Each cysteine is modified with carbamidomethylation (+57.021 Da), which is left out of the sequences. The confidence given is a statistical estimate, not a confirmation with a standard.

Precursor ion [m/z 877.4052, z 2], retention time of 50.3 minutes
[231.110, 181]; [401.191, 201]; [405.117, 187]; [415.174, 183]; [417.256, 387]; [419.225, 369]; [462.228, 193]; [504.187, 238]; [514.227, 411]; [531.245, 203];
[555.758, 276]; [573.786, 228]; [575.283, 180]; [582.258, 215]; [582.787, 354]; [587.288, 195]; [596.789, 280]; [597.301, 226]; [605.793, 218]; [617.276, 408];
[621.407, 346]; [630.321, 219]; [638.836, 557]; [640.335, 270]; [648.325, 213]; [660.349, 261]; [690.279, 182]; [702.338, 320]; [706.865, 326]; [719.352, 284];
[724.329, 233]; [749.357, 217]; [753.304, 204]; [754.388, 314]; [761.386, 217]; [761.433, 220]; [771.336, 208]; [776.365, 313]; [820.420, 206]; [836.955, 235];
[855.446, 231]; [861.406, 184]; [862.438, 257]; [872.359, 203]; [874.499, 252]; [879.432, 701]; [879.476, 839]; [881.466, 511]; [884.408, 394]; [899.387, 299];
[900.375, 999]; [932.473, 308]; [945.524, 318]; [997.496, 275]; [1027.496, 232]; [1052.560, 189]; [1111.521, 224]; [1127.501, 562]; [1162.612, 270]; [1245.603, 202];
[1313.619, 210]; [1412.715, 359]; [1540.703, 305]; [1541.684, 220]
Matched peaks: 514.227 b5, 724.329 b7-NH3, 753.304 y6, 900.375 y7, 1127.501 y9, 1540.703 y13
Top hit: NVNDALNLFTEM(ox)DNK, probability 0.90
Mods: oxidation on M12 | Chemical formula: C73H116N20O28S | Theoretical neutral mass: 1752.7989 Da | Error: -1.7 ppm | Explained intensity: 14% | Bond coverage: 5 of 14 | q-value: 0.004 | Neutral mass: 1752.796 Da | Residues whose order the peaks leave open: N1-V2, N3-A5, N7-L8, T10-K15

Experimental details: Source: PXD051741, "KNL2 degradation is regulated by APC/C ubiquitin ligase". In terms of species, the sample is from Arabidopsis thaliana. Recorded for this sample: extract: IgG bead affinity purification, in-gel tryptic digest. The sample was digested using trypsin. MS used: maXis.